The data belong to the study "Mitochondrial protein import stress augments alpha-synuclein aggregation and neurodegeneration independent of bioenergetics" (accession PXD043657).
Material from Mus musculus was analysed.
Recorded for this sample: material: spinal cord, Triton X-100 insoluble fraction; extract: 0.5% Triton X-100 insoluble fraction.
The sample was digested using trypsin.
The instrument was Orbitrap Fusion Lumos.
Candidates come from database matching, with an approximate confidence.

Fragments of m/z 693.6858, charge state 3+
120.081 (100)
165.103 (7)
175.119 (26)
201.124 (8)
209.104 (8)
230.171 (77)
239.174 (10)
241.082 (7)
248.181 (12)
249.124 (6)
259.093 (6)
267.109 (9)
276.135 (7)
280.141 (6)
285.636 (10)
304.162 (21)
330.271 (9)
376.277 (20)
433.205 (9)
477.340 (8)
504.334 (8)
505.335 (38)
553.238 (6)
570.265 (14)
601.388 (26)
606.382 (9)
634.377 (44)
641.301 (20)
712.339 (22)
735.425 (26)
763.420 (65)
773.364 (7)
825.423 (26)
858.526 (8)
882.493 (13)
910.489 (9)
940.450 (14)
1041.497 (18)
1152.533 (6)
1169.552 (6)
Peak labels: y1 at 175.119 | y2 at 304.162 | y3 at 433.205 | y4 at 570.265 | y4^2 at 285.636 | y5 at 641.301 | y6 at 712.339 | y7 at 825.423 | y8 at 940.450 | y9 at 1041.497 | y10 at 1169.552 | b2 at 505.335 | b3 at 634.377 | b4 at 763.420 | b5 at 910.489 | y4-NH3 at 553.238 | y10-NH3 at 1152.533 | a1 at 330.271 | a2 at 477.340 | a3 at 606.382 | a4 at 735.425 | a5 at 882.493 | AH internal at 209.104 | EE-H2O internal at 241.082 | EE internal at 259.093 | HE internal at 267.109 | FQ internal at 276.135 | AAH internal at 280.141 | imm F at 120.081 | intact tag at 230.171
Call: K[TMT6plex]FEEFQTDLAAHEER [confident, 99%]
Modifications: a TMT 6/10/11-plex tag on K1
Calculated monoisotopic mass: 2078.0272 Da
Intensity explained: 85%
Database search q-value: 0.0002
Protein match: Spectrin alpha chain, non-erythrocytic 1 (Sptan1, P16546)
Residues: 190-204